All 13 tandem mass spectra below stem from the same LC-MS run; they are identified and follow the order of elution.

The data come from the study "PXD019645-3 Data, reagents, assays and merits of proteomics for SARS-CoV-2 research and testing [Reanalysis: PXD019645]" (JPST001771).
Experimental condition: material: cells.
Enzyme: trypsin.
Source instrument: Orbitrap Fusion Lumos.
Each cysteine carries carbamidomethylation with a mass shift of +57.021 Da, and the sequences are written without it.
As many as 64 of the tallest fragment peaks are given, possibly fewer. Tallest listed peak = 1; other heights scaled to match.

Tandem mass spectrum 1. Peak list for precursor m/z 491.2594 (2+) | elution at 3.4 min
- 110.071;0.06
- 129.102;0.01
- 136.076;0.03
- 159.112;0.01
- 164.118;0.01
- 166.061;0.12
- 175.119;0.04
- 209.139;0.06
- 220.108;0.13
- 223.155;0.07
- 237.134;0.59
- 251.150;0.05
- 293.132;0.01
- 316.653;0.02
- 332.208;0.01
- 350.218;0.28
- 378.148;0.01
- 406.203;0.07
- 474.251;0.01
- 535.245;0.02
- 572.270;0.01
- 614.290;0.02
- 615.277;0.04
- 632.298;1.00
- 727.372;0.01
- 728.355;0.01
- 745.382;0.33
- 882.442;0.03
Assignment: VHIPESSGR
Estimated probability: 99%
What each peak is: 632.298 [y6] | 237.134 [b2] | 745.382 [y7] | 350.218 [b3] | 406.203 [y4] | 223.155 [HI-CO internal] | 209.139 [a2] | 110.071 [H immonium] | 251.150 [HI internal] | 615.277 [y6-NH3] | 175.119 [y1] | 882.442 [y8] | 614.290 [y6-H2O] | 316.653 [y6 2+] | 535.245 [y5] | 728.355 [y7-NH3] | 332.208 [b3-H2O] | 727.372 [y7-H2O]

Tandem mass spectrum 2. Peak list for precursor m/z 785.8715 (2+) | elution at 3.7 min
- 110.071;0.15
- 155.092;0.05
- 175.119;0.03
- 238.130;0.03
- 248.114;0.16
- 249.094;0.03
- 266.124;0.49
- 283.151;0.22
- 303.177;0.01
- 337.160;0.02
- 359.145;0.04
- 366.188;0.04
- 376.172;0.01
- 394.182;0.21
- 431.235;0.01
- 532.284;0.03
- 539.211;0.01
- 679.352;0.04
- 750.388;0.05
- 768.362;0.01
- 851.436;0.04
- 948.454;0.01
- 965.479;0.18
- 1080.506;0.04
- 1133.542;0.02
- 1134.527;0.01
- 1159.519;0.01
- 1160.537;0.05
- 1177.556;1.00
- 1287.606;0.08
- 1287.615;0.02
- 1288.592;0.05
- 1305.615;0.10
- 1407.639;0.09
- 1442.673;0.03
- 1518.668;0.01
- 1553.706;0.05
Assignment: GAHQPDNTAFTQQR
Estimated probability: 99%
What each peak is: 1177.556 [y10] | 266.124 [b3] | 394.182 [b4] | 965.479 [y8] | 248.114 [b3-H2O] | 110.071 [H immonium] | 1305.615 [y11] | 1287.606 [y11-H2O] | 1288.592 [y11-NH3] | 1160.537 [y10-NH3] | 750.388 [y6] | 1080.506 [y9] | 679.352 [y5] | 366.188 [a4] | 851.436 [y7] | 1442.673 [y12] | 238.130 [a3] | 175.119 [y1] | 532.284 [y4] | 337.160 [AHQ internal] | 431.235 [y3] | 376.172 [b4-H2O] | 948.454 [y8-NH3] | 303.177 [y2]

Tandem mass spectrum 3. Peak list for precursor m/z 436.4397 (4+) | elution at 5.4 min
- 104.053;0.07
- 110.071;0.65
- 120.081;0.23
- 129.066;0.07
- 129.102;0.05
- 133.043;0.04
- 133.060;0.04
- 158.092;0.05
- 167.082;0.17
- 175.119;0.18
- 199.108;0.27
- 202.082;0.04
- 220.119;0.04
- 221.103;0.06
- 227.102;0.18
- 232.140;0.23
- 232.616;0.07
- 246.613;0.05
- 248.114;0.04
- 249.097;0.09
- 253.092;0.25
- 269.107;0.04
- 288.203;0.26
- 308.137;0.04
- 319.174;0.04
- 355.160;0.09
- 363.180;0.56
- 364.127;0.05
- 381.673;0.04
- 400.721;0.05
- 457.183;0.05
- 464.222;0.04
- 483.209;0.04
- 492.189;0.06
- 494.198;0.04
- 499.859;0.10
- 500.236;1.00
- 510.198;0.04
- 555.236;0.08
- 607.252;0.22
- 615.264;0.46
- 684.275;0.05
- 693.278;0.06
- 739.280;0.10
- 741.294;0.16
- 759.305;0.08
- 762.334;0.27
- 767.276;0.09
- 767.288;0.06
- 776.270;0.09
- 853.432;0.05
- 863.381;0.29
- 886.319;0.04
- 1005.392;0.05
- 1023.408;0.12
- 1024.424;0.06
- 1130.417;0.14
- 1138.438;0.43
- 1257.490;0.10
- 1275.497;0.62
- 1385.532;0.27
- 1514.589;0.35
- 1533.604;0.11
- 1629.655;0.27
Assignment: LPEQHDCTFDHMGR
Estimated probability: 99%
What each peak is: 500.236 [y4] | 110.071 [H immonium] | 1275.497 [y10] | 363.180 [y3] | 615.264 [y5] | 1138.438 [y9] | 1514.589 [y12-H2O] | 863.381 [y7] | 199.108 [PE-CO internal] | 1629.655 [y13] | 1385.532 [y11-H2O] | 762.334 [y6] | 253.092 [HD internal] | 232.140 [y2] | 120.081 [F immonium] | 227.102 [PE internal] | 175.119 [y1] | 1023.408 [y8] | 1257.490 [y10-H2O] | 355.160 [PEQ internal] | 767.276 [PEQHDC internal] | 104.053 [M immonium] | 693.278 [y11-H2O 2+] | 1005.392 [y8-H2O] | 158.092 [y1-NH3] | 133.043 [C(cam) immonium] | 269.107 [HM internal] | 381.673 [y6 2+] | 308.137 [y5 2+] | 483.209 [y4-NH3]

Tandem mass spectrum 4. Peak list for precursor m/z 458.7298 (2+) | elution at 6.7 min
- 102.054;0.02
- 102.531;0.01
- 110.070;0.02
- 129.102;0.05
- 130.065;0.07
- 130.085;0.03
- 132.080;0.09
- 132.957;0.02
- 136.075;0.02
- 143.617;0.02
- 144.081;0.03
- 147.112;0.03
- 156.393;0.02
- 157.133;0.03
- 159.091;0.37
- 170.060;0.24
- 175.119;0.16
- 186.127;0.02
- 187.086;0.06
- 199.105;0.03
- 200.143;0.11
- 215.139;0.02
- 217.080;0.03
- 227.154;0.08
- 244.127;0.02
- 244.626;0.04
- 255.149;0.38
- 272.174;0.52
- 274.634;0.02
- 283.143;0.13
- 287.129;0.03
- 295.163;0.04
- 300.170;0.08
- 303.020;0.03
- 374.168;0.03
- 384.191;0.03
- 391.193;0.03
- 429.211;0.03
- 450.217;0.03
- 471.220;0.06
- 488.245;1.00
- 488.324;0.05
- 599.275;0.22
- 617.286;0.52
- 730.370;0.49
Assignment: WLEPSER
Estimated probability: 99%
What each peak is: 488.245 [y4] | 617.286 [y5] | 272.174 [a2] | 730.370 [y6] | 159.091 [W immonium] | 599.275 [y5-H2O] | 175.119 [y1] | 300.170 [b2] | 471.220 [y4-NH3] | 244.626 [y4 2+] | 450.217 [prec-NH3 2+] | 374.168 [y3-NH3] | 429.211 [b3] | 391.193 [y3] | 217.080 [SE internal] | 102.054 [E immonium]

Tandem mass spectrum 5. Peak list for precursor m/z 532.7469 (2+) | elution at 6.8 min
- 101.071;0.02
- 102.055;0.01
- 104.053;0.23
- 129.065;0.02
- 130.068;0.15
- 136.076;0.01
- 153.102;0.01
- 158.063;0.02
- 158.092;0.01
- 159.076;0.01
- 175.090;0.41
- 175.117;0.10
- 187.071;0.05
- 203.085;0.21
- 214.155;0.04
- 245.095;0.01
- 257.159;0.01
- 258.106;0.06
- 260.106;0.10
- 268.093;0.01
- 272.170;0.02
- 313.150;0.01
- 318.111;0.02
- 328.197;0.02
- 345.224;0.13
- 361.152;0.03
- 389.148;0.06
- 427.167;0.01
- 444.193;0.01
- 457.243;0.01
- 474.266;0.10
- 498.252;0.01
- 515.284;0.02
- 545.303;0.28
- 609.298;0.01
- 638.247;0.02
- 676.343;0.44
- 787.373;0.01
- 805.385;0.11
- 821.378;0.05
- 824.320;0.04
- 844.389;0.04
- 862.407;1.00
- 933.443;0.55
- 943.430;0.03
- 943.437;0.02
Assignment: MAGEMAEGLR
Estimated probability: 99%
What each peak is: 862.407 [y8] | 933.443 [y9] | 676.343 [y6] | 175.090 [a2] | 545.303 [y5] | 104.053 [M immonium] | 203.085 [b2] | 345.224 [y3] | 805.385 [y7] | 474.266 [y4] | 175.117 [y1] | 260.106 [b3] | 389.148 [b4] | 258.106 [AGE internal] | 187.071 [GE internal] | 844.389 [y8-H2O] | 361.152 [a4] | 328.197 [y3-NH3] | 318.111 [GEM internal] | 101.071 [AG-CO internal] | 129.065 [AG internal] | 158.092 [y1-NH3] | 159.076 [GE-CO internal] | 787.373 [y7-H2O] | 457.243 [y4-NH3] | 102.055 [E immonium]

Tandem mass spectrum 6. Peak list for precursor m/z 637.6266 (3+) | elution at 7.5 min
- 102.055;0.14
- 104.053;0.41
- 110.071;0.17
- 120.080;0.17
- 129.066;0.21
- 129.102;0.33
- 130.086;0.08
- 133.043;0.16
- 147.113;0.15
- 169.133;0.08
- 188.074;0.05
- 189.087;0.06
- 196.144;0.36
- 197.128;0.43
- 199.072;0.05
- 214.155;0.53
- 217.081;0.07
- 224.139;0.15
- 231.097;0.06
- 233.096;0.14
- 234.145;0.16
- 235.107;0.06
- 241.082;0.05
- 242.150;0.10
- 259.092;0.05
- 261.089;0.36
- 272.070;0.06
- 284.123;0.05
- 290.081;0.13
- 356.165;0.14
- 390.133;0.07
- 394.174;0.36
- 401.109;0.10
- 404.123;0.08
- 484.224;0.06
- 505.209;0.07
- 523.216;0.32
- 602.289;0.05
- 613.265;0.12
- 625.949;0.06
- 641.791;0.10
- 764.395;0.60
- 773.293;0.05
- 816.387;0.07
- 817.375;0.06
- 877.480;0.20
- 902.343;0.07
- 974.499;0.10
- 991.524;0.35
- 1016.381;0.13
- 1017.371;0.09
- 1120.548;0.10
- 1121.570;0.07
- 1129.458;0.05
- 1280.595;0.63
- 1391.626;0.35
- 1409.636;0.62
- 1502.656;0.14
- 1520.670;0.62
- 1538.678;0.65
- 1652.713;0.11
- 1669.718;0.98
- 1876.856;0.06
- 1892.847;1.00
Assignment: QIMEECENLKLECSK
Estimated probability: 99%
What each peak is: 1669.718 [y13] | 1538.678 [y12] | 1280.595 [y10] | 1409.636 [y11] | 1520.670 [y12-H2O] | 764.395 [y6] | 214.155 [a2] | 104.053 [M immonium] | 394.174 [y3] | 261.089 [ME internal] | 1391.626 [y11-H2O] | 991.524 [y8] | 129.102 [y1-H2O] | 523.216 [y4] | 877.480 [y7] | 234.145 [y2] | 133.043 [C(cam) immonium] | 147.113 [y1] | 224.139 [b2-H2O] | 233.096 [ME-CO internal] | 356.165 [b3-NH3] | 102.055 [E immonium] | 290.081 [EC internal] | 1016.381 [b8-H2O] | 613.265 [b5-H2O] | 242.150 [b2] | 974.499 [y8-NH3] | 1017.371 [b8-NH3] | 130.086 [y1-NH3] | 404.123 [CEN internal] | 505.209 [y4-H2O] | 390.133 [MEE internal] | 902.343 [b7-H2O] | 272.070 [EC-H2O internal] | 231.097 [EE-CO internal] | 484.224 [b4-H2O] | 773.293 [b6-H2O] | 1129.458 [b9-H2O] | 259.092 [EE internal] | 241.082 [EE-H2O internal]

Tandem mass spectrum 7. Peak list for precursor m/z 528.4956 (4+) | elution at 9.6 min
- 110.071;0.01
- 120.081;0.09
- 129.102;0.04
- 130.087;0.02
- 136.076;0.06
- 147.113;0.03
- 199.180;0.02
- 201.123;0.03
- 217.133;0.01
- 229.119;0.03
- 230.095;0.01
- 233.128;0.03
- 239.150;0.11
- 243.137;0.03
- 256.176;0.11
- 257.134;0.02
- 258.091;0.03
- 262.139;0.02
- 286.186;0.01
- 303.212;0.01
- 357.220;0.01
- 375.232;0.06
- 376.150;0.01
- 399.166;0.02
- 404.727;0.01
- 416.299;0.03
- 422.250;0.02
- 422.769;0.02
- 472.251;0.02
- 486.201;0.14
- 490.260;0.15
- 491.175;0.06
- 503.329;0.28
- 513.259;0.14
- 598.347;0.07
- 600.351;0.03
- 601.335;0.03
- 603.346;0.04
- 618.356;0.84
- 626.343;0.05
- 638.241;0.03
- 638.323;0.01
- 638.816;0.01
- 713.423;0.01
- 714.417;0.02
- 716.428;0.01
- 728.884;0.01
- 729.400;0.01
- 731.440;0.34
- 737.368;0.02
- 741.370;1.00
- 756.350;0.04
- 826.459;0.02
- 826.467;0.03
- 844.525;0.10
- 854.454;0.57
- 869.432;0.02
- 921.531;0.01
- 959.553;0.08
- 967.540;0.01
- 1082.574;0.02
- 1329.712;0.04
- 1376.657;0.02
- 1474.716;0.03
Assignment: FPYDDPTYDKLHEDLDK
Estimated probability: 90%
What each peak is: 490.260 [y4] | 120.081 [F immonium] | 136.076 [Y immonium] | 129.102 [y1-H2O] | 756.350 [y6] | 147.113 [y1] | 638.241 [b5] | 869.432 [y7] | 1376.657 [y11] | 130.087 [y1-NH3] | 262.139 [y2] | 737.368 [y12 2+] | 217.133 [a2] | 638.323 [y10 2+] | 357.220 [y3-H2O] | 110.071 [H immonium]

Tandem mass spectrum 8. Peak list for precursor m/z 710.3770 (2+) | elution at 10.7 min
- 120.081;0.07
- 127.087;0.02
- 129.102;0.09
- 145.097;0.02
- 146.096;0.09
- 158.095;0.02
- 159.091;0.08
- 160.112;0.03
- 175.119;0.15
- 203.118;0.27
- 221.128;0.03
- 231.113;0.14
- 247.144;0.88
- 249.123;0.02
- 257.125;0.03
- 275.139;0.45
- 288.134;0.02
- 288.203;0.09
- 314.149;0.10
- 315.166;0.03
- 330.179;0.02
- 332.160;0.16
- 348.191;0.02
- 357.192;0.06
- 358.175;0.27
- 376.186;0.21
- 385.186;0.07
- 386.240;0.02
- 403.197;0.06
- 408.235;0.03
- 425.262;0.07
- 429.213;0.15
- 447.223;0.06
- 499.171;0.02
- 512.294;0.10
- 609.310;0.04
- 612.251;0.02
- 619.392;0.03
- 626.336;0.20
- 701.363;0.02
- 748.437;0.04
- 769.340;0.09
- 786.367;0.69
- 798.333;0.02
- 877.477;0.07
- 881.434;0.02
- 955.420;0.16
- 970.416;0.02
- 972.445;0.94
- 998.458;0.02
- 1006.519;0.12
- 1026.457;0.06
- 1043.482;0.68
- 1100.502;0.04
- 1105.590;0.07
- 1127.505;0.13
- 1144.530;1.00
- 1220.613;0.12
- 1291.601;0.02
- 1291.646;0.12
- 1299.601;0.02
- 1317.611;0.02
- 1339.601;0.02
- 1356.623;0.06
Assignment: KADVEEEFLALR
Estimated probability: 90%
What each peak is: 175.119 [y1] | 1220.613 [y10] | 1006.519 [y8] | 1291.646 [y11] | 288.203 [y2] | 120.081 [F immonium] | 877.477 [y7] | 1105.590 [y9] | 748.437 [y6] | 619.392 [y5] | 315.166 [b3]

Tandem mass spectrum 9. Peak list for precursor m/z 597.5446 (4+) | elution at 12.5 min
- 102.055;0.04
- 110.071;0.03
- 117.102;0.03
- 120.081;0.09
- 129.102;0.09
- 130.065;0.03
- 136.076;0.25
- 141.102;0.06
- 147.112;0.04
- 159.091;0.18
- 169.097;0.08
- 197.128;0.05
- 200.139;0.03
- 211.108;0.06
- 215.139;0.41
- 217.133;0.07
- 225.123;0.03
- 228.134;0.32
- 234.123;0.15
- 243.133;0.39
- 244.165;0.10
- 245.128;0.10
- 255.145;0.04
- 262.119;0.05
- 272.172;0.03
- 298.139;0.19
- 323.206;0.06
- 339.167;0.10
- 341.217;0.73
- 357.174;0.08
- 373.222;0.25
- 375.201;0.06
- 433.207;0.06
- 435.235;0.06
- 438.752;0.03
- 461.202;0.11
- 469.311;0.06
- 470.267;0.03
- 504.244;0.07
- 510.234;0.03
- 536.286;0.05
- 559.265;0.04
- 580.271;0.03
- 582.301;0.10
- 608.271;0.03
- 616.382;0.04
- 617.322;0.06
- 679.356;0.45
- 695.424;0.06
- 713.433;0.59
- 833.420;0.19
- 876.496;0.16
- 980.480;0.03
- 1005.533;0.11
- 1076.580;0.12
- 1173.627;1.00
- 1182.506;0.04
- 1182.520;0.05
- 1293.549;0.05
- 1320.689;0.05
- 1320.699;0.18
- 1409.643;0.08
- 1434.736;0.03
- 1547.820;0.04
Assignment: VQYSESNHLHVDLWPFYPR
Estimated probability: 90%
What each peak is: 679.356 [y5] | 228.134 [b2] | 136.076 [Y immonium] | 159.091 [W immonium] | 461.202 [b4-NH3] | 582.301 [y4] | 120.081 [F immonium] | 1409.643 [b12] | 435.235 [y3] | 211.108 [b2-NH3] | 102.055 [E immonium] | 255.145 [y2-NH3] | 272.172 [y2] | 110.071 [H immonium] | 200.139 [a2]

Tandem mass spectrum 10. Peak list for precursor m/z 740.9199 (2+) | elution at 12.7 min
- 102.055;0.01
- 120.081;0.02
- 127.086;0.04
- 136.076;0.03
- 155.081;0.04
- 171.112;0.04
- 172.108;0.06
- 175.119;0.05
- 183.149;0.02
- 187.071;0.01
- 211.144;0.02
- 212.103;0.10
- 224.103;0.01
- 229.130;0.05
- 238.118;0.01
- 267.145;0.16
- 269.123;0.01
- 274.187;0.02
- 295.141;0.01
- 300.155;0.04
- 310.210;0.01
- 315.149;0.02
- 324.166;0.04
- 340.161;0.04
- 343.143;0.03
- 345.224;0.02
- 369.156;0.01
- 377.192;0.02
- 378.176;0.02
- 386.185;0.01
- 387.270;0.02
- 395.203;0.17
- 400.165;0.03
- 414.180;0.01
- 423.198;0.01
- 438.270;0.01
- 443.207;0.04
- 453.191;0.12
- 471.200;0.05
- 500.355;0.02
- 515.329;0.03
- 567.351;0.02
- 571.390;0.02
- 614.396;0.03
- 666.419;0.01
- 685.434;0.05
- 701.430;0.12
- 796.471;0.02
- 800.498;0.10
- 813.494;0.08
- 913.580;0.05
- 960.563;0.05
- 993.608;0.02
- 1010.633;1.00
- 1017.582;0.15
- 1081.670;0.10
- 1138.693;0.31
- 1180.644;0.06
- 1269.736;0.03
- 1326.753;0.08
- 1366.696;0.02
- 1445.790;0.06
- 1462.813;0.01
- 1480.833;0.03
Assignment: GPGMGAPLVSVAVVAR
Estimated probability: 99%
What each peak is: 1010.633 [y10] | 1138.693 [y12] | 453.191 [b6-H2O] | 701.430 [y7] | 1081.670 [y11] | 800.498 [y8] | 212.103 [b3] | 1326.753 [y14] | 229.130 [y2-NH3] | 471.200 [b6] | 175.119 [y1] | 913.580 [y9] | 155.081 [b2] | 127.086 [a2] | 171.112 [VA internal] | 443.207 [a6] | 1480.833 [prec] | 343.143 [b4] | 400.165 [b5] | 1269.736 [y13] | 515.329 [y5] | 614.396 [y6] | 211.144 [PL internal] | 315.149 [a4] | 567.351 [PLVSVA internal] | 183.149 [PL-CO internal] | 993.608 [y10-NH3] | 345.224 [y3] | 414.180 [PGMGA internal] | 310.210 [PLV internal]

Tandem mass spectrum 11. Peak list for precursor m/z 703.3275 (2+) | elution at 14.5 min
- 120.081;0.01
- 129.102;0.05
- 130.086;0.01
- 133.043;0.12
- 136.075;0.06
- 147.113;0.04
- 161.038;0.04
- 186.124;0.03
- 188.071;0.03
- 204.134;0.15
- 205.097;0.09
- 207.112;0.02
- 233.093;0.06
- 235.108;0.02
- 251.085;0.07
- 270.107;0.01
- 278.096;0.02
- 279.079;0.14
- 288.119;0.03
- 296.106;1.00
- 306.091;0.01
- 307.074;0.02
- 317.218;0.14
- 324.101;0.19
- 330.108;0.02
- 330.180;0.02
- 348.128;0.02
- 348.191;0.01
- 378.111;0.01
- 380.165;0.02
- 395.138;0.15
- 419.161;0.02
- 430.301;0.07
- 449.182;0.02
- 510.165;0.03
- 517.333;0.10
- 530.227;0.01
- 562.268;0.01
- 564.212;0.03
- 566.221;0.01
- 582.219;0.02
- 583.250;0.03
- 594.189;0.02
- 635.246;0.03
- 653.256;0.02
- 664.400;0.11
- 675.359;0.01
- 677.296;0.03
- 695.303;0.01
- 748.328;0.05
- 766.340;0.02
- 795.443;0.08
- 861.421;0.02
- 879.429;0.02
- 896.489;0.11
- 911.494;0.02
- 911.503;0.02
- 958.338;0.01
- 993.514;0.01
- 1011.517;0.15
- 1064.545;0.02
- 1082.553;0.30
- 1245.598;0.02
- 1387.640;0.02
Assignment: CYADTMFSLLGK
Estimated probability: 99%
What each peak is: 296.106 [a2] | 1082.553 [y10] | 324.101 [b2] | 204.134 [y2] | 1011.517 [y9] | 395.138 [b3] | 317.218 [y3] | 133.043 [a1] | 896.489 [y8] | 664.400 [y6] | 517.333 [y5] | 795.443 [y7] | 430.301 [y4] | 136.075 [Y immonium] | 129.102 [y1-H2O] | 147.113 [y1] | 510.165 [b4] | 288.119 [ADT internal] | 186.124 [y2-H2O] | 1064.545 [y10-H2O] | 330.180 [FSL-H2O internal] | 207.112 [YA-CO internal] | 235.108 [YA internal] | 380.165 [TMF internal] | 419.161 [ADTM internal] | 958.338 [b8-H2O] | 993.514 [y9-H2O] | 120.081 [F immonium] | 130.086 [y1-NH3] | 306.091 [b2-H2O] | 348.191 [FSL internal] | 270.107 [ADT-H2O internal]

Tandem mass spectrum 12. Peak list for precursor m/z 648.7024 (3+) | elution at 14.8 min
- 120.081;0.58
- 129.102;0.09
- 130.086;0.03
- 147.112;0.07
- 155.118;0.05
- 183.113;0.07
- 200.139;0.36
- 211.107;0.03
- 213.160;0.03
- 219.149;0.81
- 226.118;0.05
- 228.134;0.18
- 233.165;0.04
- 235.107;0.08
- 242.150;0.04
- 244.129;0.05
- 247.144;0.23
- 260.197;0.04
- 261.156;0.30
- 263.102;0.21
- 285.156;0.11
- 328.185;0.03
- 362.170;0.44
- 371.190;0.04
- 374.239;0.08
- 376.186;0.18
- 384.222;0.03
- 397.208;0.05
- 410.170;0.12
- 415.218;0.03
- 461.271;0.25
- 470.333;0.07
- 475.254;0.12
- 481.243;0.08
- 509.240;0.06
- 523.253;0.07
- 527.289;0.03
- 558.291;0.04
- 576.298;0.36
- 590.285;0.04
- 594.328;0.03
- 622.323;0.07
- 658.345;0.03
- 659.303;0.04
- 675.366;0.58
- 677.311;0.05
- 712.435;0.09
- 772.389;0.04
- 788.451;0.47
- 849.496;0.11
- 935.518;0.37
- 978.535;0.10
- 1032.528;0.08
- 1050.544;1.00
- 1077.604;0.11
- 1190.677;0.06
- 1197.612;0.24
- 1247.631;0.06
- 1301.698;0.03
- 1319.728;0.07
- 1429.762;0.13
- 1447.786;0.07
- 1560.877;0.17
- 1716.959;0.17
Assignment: NLGVIQELVEHGANPLLK
Estimated probability: 99%
What each peak is: 200.139 [a2] | 228.134 [b2] | 1560.877 [y14] | 1716.959 [y16] | 285.156 [b3] | 849.496 [y8] | 1077.604 [y10] | 978.535 [y9] | 712.435 [y7] | 129.102 [y1-H2O] | 470.333 [y4] | 1319.728 [y12] | 147.112 [y1] | 1447.786 [y13] | 1190.677 [y11] | 260.197 [y2] | 371.190 [IQE internal] | 130.086 [y1-NH3] | 211.107 [b2-NH3] | 384.222 [b4]

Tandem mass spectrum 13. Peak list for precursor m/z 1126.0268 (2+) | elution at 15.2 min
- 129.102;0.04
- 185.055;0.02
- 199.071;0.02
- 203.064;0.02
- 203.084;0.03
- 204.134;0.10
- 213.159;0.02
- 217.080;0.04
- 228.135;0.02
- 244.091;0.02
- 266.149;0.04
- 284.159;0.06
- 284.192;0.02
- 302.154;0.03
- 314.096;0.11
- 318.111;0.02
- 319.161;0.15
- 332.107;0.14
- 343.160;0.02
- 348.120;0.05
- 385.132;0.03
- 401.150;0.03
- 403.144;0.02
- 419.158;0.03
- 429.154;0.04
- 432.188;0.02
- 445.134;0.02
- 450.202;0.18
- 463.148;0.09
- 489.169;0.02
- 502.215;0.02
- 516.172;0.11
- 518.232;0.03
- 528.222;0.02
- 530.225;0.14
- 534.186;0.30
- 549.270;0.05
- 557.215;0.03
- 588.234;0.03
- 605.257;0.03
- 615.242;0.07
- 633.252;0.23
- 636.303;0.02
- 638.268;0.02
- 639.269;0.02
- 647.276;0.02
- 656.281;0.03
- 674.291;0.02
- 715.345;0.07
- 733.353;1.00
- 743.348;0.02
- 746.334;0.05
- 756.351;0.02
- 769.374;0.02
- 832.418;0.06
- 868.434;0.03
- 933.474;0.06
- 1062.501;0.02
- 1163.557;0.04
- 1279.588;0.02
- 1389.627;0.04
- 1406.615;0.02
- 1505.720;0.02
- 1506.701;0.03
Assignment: DSEMAVIVQDTETVPSVMDGK
Estimated probability: 99%
What each peak is: 733.353 [y7] | 534.186 [b5] | 633.252 [b6] | 450.202 [y4] | 319.161 [y3] | 530.225 [PSVMD internal] | 332.107 [b3] | 516.172 [b5-H2O] | 314.096 [b3-H2O] | 204.134 [y2] | 463.148 [b4] | 615.242 [b6-H2O] | 715.345 [y7-H2O] | 832.418 [y8] | 933.474 [y9] | 284.159 [VPS internal] | 549.270 [y5] | 746.334 [b7] | 348.120 [SEM internal] | 129.102 [y1-H2O] | 1163.557 [y11] | 1389.627 [y13-NH3] | 266.149 [VPS-H2O internal] | 217.080 [SE internal] | 302.154 [MAV internal] | 419.158 [SEMA internal] | 203.084 [MA internal] | 605.257 [a6] | 185.055 [b2-H2O] | 213.159 [VI internal] | 432.188 [y4-H2O] | 445.134 [b4-H2O] | 343.160 [VQD internal] | 636.303 [y6] | 1062.501 [y10] | 244.091 [QD internal] | 203.064 [b2] | 228.135 [VQ internal] | 1505.720 [y14] | 199.071 [SE-H2O internal]